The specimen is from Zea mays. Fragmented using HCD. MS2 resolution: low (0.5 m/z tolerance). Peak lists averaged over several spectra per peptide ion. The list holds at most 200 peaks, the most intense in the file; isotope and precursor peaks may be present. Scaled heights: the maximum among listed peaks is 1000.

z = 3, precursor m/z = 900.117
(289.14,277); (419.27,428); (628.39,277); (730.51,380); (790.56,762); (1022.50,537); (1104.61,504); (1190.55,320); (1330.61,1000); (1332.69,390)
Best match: DNSLKPADYEGGTFTISNLGGPFGIK
Assignment confidence: tentative
Peak identities: 1330.61: b13-H2O; 1022.50: y20(2+); 1190.55: b11; 289.14: a3